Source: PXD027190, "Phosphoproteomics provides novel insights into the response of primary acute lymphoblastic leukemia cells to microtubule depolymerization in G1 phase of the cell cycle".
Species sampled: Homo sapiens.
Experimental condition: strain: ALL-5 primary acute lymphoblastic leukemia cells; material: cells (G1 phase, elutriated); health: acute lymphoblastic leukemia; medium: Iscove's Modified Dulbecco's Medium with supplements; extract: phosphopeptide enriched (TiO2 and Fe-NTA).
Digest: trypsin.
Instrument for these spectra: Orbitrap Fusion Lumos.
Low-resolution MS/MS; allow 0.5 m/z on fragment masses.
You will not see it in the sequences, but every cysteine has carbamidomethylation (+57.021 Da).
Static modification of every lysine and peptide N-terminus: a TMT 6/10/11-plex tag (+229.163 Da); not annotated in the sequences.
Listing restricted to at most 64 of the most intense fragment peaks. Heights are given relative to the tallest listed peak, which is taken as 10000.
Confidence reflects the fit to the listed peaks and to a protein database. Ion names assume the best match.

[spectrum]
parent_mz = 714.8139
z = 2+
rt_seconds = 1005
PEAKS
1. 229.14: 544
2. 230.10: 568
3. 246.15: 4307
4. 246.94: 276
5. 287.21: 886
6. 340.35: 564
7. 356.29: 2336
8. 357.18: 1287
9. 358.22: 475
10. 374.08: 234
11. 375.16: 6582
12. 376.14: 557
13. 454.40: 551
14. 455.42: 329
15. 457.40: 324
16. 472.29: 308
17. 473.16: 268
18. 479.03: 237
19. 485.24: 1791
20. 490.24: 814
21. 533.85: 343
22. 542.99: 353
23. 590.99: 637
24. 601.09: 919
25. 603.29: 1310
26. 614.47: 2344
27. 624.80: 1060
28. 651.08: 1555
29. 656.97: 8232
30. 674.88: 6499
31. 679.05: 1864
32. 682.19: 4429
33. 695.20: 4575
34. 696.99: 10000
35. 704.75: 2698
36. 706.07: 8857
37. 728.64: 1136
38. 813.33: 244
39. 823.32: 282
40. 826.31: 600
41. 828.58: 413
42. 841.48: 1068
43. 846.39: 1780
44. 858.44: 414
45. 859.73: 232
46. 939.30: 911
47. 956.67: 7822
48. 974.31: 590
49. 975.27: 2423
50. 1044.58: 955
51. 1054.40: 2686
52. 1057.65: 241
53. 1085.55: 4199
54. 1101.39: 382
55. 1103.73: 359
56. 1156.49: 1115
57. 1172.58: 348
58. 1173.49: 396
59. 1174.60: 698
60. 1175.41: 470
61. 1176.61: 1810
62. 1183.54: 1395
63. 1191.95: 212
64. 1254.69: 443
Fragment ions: 246.15 -> y2 +AR; 375.16 -> y3 +E; 490.24 -> y4 +D; 603.29 -> y5 +L; 846.39 -> y7 +EN; 287.21 -> b1 +G; 826.31 -> b5; 939.30 -> b6 +L; 1054.40 -> b7 +D; 1183.54 -> b8 +E; 229.14 -> y2-NH3; 472.29 -> y4-H2O; 1044.58 -> y9-H3PO4; 356.29 -> b2-H3PO4; 485.24 -> b3-H3PO4; 841.48 -> b6-H3PO4; 1085.55 -> b8-H3PO4; 1156.49 -> b9-H3PO4; 706.07 -> prec-H2O++; 376.14 -> y3 isotope
Peptide call: GS(+79.97)EENLDEAR
ID confidence: confident
Share of listed intensity explained: 38%; Backbone bonds with an ion: 6 of 9; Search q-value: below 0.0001; Measured neutral mass: 1427.613 Da; Stretches of unproven order: S2-E3, E4-N5, A9-R10